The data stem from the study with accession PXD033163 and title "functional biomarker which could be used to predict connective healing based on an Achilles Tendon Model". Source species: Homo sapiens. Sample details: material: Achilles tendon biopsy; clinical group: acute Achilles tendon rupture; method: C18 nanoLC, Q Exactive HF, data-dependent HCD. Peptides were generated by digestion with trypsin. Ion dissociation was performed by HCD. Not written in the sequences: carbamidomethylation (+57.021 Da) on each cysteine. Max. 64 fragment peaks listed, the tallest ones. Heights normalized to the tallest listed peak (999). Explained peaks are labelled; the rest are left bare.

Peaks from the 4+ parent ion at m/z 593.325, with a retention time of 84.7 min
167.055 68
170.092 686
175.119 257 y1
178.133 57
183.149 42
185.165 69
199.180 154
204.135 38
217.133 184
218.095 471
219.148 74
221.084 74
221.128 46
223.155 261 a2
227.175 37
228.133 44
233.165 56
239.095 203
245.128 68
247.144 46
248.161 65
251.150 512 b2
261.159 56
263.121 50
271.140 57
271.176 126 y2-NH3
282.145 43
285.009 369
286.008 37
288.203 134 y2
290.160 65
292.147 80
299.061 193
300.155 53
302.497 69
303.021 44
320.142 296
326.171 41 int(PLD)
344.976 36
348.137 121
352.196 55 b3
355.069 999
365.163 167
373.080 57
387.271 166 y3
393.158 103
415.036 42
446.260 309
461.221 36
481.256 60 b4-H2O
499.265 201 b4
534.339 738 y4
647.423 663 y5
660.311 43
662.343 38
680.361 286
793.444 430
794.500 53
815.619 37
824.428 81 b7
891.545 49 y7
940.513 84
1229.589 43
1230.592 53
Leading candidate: HLTFPLDYHLNQPFIFVLR [99%]
Theoretical neutral mass: 2369.2685 Da; Matched intensity: 33%; Protein match: Pigment epithelium-derived factor (SERPINF1, P36955); Location: 381-399; Organism: Homo sapiens; Precursor neutral mass: 2369.271 Da; Order not shown by the fragments: H1-L2, P5-D7, Y8-Q12, P13-F14